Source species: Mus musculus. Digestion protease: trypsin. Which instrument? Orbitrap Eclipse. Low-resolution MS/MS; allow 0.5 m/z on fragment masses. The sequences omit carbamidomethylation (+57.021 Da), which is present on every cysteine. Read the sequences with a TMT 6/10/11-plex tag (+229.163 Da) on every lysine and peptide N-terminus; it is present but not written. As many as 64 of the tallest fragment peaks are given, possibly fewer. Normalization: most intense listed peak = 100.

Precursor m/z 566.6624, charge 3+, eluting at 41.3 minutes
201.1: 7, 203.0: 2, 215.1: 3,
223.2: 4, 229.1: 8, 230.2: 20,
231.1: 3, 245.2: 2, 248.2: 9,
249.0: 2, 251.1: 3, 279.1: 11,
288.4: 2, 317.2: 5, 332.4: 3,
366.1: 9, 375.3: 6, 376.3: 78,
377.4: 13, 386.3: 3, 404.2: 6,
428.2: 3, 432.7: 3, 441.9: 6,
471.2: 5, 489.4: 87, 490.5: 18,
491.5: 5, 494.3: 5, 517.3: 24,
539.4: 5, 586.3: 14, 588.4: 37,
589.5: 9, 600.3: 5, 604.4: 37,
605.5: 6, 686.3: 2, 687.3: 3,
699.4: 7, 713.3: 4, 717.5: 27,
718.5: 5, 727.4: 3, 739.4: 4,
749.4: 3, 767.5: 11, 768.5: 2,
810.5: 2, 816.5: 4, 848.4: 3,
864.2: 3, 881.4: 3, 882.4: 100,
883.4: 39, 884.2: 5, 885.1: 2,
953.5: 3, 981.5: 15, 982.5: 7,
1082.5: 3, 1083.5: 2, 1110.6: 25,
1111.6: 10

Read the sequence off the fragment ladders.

The precursor, m/z 566.6624 with charge state 3+, has neutral mass 1696.965 Da.

Stepping through the y ions from the C-terminus, beginning from water plus a proton (19.018):
y1 376.3: +357.3 = K(+229.16)
y2 489.4: +113.1 = L/I
y3 588.4: +99.0 = V
y4 717.5: +129.1 = E
Beyond the last y ion, up to the whole peptide (MH+): 980.5 = an unread stretch

Series: b; read from: N-terminus; start: a proton (1.007):
b1 317.2: +316.2 = S with the terminal +229.16
b2 404.2: +87.0 = S
b3 517.3: +113.1 = L/I
b4 604.4: +87.1 = S
b5 767.5: +163.1 = Y
b6 882.4: +114.9 = D
b7 981.5: +99.1 = V
b8 1110.6: +129.1 = E
Whole peptide (MH+, less water) minus the last b ion: 569.4 = an unread stretch

SSLSYDVEVIK matches; calculated mass 1696.965 Da. The mass differences alone cannot distinguish L from I.

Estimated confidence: almost certain, 99%
Interpreted peaks: b(6) at 882.4, y(2) at 489.4, y(1) at 376.3, b(6) M+1 at 883.4, b(4) at 604.4, y(3) at 588.4, y(4) at 717.5, b(8) at 1110.6, b(3) at 517.3, y(2) M+1 at 490.5, b(7) at 981.5, b(4)-H2O at 586.3, y(1) M+1 at 377.4, b(5) at 767.5, b(8) M+1 at 1111.6, y(3) M+1 at 589.5, b(7) M+1 at 982.5, b(2) at 404.2, y(4) M+1 at 718.5, b(1) at 317.2, b(2)-H2O at 386.3, b(5)-H2O at 749.4, b(6)-H2O 2+ at 432.7, b(5) M+1 at 768.5